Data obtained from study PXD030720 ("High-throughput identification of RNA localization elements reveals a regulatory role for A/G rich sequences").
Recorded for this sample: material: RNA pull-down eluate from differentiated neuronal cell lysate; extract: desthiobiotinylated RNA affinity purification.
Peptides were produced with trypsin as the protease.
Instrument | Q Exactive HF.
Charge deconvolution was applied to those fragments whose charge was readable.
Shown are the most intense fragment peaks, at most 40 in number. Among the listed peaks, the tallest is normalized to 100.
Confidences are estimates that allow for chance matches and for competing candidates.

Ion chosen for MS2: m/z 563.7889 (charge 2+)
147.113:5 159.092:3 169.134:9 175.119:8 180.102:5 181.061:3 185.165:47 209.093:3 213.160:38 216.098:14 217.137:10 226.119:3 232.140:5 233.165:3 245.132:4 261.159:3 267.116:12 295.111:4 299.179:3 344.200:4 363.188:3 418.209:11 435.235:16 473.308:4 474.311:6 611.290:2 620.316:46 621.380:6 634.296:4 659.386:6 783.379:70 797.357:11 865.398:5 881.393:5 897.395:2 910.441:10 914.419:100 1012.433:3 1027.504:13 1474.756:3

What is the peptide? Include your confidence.
VLMYGQPYR (prob. 0.99)

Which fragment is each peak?
| m/z | ion |
|---|---|
| 175.12 | y1+ |
| 435.24 | y3+ |
| 620.32 | y5+ |
| 783.38 | y6+ |
| 914.42 | y7+ |
| 1027.50 | y8+ |
| 213.16 | b2+ |
| 344.20 | b3+ |
| 418.21 | y3-NH3+ |
| 897.40 | y7-NH3+ |
| 185.17 | a2+ |
| 217.14 | LM-CO internal |
| 226.12 | QP internal |
| 245.13 | LM internal |
| 267.12 | MY-CO internal |
| 295.11 | MY internal |

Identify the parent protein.
Seipin (Bscl2, Q9Z2E9), residues 99 to 107.

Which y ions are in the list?
y1, y3, y5, y6, y7 and y8.